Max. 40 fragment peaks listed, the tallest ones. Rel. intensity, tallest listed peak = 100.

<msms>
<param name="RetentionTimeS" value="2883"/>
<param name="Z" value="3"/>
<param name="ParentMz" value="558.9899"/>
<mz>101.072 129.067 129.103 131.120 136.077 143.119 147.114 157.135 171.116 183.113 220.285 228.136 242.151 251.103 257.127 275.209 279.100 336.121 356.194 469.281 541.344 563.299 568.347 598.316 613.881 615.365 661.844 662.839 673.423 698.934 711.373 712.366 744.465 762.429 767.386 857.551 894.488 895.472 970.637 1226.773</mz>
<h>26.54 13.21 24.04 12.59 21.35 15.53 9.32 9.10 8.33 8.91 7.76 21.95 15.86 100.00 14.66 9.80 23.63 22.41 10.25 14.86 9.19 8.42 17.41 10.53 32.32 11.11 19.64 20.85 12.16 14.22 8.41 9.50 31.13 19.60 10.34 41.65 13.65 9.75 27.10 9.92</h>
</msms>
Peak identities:
147.114	y1
275.209	y2
673.423	y6
744.465	y7
857.551	y8
970.637	y9
613.881	y12^2+
698.934	y14^2+
279.100	b2
336.121	b3
129.103	y1-18
541.344	y10-17^2+
251.103	a2
129.067	internal GA
143.119	internal GI-28
171.116	internal GI
228.136	internal GIG
242.151	internal QI
257.127	internal GAQ
101.072	Q immonium
136.077	Y immonium
Match: DYGIGAQILADLGLKK (confident)
Modifications: none
Molecular formula: C76H127N19O23
Monoisotopic mass: 1673.9352 Da
Matched intensity: 68%
Bonds covered: 9 of 15
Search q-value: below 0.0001
Residues the ladder does not order: D1-Y2, G5-Q7, D11-L14

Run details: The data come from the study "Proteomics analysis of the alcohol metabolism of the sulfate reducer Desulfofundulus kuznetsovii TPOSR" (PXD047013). The origin of the sample is Desulfofundulus sp. TPOSR. Conditions of this sample: strain: TPOSR (DSM 110707); genome: GCF_011393055.1; material: cells; treatment: lactate (20 mM) as electron donor; time: mid-exponential phase. Peptides were produced with trypsin as the protease. Setup: Orbitrap Exploris 480, HCD.